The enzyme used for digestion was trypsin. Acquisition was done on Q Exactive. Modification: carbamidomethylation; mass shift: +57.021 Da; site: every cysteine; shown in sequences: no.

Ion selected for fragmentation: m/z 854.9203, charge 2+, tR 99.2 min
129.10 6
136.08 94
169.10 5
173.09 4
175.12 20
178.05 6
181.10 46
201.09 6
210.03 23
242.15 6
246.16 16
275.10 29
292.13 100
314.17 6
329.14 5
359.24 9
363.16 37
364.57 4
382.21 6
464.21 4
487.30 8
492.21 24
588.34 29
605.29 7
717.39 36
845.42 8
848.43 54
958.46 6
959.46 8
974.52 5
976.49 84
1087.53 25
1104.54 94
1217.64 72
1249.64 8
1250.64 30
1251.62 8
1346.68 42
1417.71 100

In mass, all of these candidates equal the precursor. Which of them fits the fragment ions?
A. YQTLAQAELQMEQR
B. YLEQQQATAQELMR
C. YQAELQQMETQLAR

C (YQAELQQMETQLAR).

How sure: 99%
Interpreted peaks: 136.08 immonium Y, 173.09 internal-AE-CO, 175.12 y1, 201.09 internal-AE, 242.15 internal-LQ, 246.16 y2, 275.10 b2-NH3, 292.13 b2, 314.17 internal-AEL, 329.14 internal-QAE, 359.24 y3, 363.16 b3, 464.21 a4, 487.30 y4, 492.21 b4, 588.34 y5, 605.29 b5, 717.39 y6, 848.43 y7, 959.46 y8-NH3, 976.49 y8, 1087.53 y9-NH3, 1104.54 y9, 1217.64 y10, 1346.68 y11, 1417.71 y12